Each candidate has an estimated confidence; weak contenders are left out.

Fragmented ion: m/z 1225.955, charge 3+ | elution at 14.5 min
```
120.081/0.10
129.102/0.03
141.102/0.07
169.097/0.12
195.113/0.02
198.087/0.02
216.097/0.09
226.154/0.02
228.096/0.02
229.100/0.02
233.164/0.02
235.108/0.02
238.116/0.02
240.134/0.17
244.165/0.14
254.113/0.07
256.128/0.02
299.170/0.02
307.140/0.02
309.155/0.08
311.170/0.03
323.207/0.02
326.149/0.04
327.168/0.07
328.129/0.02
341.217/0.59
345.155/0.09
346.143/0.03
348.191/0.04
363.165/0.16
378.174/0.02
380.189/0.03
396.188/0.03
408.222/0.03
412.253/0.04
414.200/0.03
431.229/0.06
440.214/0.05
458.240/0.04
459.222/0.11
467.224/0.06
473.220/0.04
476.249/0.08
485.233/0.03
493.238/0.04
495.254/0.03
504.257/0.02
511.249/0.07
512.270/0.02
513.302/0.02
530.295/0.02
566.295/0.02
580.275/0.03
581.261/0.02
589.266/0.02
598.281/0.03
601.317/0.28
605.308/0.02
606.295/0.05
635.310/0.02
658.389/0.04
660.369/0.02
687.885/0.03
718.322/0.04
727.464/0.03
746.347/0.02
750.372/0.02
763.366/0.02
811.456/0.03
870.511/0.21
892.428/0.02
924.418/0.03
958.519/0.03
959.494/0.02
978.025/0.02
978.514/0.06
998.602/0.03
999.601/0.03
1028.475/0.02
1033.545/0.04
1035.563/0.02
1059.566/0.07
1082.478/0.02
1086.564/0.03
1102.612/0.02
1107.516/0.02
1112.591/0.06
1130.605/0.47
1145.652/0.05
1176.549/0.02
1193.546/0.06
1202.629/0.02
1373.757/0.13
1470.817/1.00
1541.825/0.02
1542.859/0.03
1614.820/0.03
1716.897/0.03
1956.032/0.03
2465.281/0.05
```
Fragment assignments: 244.165 is y(2) +PK, 341.217 is y(3) +P, 412.253 is y(4) +A, 513.302 is y(5) +T, 660.369 is y(6) +F, 870.511 is y(8) +PI, 998.602 is y(9) +K, 1373.757 is y(12) +PMF, 1470.817 is y(13) +P, 978.025 is y(19)^2, 2465.281 is y(25), 216.097 is b(2) +QS, 363.165 is b(3) +F, 476.249 is b(4) +L, 129.102 is y(1)-H2O, 226.154 is y(2)-H2O, 323.207 is y(3)-H2O, 198.087 is b(2)-H2O, 345.155 is b(3)-H2O, 458.240 is b(4)-H2O, 459.222 is b(4)-NH3, 605.308 is b(5)-H2O, 606.295 is b(5)-NH3, 1107.516 is b(10)-NH3, 1193.546 is b(11)-H2O, 141.102 is int(PA-CO), 169.097 is int(PA), 195.113 is int(PP), 229.100 is int(PM), 235.108 is int(SF), 238.116 is int(SPA-H2O), 240.134 is int(PAA), 256.128 is int(SPA), 311.170 is int(AAPA), 327.168 is int(SPAA), 348.191 is int(SFL), 408.222 is int(PAAPA), 414.200 is int(PAASS), 440.214 is int(PSSPA), 473.220 is int(PPMF), 485.233 is int(PAASSA), 511.249 is int(PSSPAA), 530.295 is int(PIFTA), 601.317 is int(PPMFK), 120.081 is imm. F, 999.601 is y(9)+i
ID: QSFLFGTQNTSPSSPAAPAASSAPPMFKPIFTAPPK
ID confidence: high
Modified residues: none
Elemental formula: C169H255N41O49S
Share of listed intensity explained: 67%
Bonds covered: 14 of 35
Residues the ladder does not order: Q1-S2, F5-S11, P12-A17, P18-A23, P25-F27, P29-I30, P35-K36

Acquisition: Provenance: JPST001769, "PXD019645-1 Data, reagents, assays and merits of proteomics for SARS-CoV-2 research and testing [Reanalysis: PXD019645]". The protein sample was treated with trypsin for digestion. Instrument | Orbitrap Fusion Lumos.